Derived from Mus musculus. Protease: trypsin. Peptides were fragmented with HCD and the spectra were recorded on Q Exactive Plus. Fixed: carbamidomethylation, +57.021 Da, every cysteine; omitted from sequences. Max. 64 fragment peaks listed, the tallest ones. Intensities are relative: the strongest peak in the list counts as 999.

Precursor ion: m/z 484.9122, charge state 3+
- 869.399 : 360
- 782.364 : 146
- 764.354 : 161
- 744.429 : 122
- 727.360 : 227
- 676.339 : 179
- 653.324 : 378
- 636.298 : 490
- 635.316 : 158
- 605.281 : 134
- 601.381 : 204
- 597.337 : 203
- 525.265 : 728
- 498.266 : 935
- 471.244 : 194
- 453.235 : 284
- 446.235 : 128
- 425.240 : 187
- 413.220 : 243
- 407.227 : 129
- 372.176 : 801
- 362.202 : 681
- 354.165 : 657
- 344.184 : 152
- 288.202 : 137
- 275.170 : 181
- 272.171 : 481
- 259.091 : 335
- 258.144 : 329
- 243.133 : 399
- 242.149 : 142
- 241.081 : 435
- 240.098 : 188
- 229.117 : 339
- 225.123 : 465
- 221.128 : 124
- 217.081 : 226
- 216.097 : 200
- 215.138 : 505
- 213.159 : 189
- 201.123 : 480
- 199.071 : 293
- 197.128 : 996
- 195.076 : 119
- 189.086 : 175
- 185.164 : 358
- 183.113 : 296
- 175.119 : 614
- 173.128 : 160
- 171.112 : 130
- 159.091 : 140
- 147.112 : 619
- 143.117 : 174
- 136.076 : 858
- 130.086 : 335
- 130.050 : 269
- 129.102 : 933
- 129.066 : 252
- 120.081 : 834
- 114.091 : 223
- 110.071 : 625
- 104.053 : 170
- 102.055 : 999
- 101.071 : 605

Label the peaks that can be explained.
y1 = 147.11 | y2 = 275.17 | y3 = 362.20 | y4 = 525.27 | y5 = 653.32 | y6 = 782.36 | y7 = 869.40 | b2 = 243.13 | b3 = 372.18 | b4 = 471.24 | y1-H2O = 129.10 | y1-NH3 = 130.09 | y2-NH3 = 258.14 | y5-H2O = 635.32 | y5-NH3 = 636.30 | y6-H2O = 764.35 | b2-H2O = 225.12 | b3-H2O = 354.17 | b4-H2O = 453.24 | a1 = 102.06 | a2 = 215.14 | a3 = 344.18 | internal LS-CO = 173.13 | internal LS-H2O = 183.11 | internal VL-CO = 185.16 | internal SE-CO = 189.09 | internal SE-H2O = 199.07 | internal LS = 201.12 | internal VL = 213.16 | internal SQ = 216.10 | internal SE = 217.08 | internal EV = 229.12 | imm Q = 101.07 | imm Y = 136.08

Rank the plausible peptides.
ELEVLSEQYSQK (confidence 99%)

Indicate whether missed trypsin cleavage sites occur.
No missed cleavages.

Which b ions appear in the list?
b2, b3 and b4.

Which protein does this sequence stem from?
Myosin phosphatase Rho-interacting protein (Mprip, P97434), residues 818 to 829.

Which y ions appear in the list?
y1, y2, y3, y4, y5, y6 and y7.